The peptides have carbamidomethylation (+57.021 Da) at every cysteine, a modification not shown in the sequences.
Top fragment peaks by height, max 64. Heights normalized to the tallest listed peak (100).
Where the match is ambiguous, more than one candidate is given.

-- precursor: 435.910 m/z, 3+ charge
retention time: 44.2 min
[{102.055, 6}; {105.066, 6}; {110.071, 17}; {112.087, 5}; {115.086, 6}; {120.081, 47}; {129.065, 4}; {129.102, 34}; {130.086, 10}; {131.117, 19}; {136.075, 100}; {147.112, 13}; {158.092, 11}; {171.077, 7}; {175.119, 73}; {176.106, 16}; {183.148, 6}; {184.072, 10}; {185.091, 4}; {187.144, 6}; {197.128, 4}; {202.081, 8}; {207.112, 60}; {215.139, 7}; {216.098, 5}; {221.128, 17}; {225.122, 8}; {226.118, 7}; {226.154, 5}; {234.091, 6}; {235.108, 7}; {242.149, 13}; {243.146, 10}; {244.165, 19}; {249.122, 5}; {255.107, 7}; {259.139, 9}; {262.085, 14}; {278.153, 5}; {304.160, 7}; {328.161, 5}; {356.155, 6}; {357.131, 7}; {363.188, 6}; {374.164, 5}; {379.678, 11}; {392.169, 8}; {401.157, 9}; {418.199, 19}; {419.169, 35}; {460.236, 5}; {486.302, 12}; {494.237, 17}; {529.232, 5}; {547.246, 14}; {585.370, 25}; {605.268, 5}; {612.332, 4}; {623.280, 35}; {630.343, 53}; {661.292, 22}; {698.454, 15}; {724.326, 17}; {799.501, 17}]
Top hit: AYGGSATIVNKPK - 99%
Calculated monoisotopic mass: 1304.7089 Da; Backbone bonds with an ion: 7 of 12; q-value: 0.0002; Protein match: Transmembrane and coiled-coil domain protein 3 (Tmcc3, Q8R310); Residues the ladder does not order: A1-Y2, G3-A6, N10-K11
Labelled peaks:
y1-18 129.10
y1-17 130.09
Imm-Y 136.08
y1 147.11
int. GGS-18 184.07
int. GGS 202.08
a2 207.11
int. GSA 216.10
y2-18 226.15
b2 235.11
y2 244.17
y4 486.30
y5 585.37
y6 698.45
y7 799.50

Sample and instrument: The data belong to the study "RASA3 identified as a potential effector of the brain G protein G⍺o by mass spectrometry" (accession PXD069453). The sample comes from Mus musculus. Conditions of this sample: material: whole brain lysate immunoprecipitate; treatment: control IgG IP; extract: gel plug in-gel tryptic digest. Protein digestion was performed with trypsin. Spectrometer: Q Exactive Plus.